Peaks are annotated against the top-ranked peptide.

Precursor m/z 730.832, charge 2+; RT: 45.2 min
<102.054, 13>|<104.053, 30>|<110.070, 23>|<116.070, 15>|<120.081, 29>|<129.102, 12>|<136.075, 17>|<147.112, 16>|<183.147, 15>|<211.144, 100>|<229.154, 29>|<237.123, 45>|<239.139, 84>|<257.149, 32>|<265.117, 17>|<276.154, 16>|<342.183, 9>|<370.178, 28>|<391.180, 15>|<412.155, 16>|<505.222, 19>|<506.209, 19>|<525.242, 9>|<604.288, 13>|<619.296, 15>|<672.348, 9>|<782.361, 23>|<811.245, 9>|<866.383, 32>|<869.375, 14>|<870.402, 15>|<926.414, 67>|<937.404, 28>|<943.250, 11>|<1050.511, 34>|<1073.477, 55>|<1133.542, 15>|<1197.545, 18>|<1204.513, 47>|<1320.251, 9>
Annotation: E immonium = 102.054; M immonium = 104.053; a1 = 116.070; F immonium = 120.081; y1-H2O = 129.102; Y immonium = 136.075; y1 = 147.112; a2 = 229.154; b2-H2O = 239.139; b2 = 257.149; y2 = 276.154; b3-H2O = 370.178; y3 = 391.180; y4 = 506.209; y5 = 619.296; y6 = 782.361; y7 = 869.375; y8 = 926.414; y9 = 1073.477; y10 = 1204.513
Peptide call: [Acetyl]-TLMFGSYLDDEK (very high, 99%)
Mods: acetylation on the N-terminus
Monoisotopic mass: 1459.6541 Da
From protein: Alpha-1-acid glycoprotein 2 (ORM2, P19652)
Protein positions: 127-138
Stretches of unproven order: T1-L2

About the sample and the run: Sample: Homo sapiens. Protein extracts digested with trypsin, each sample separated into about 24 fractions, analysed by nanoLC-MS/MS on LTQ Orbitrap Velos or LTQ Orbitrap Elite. Proteins were digested with trypsin. Peptides were fragmented with HCD.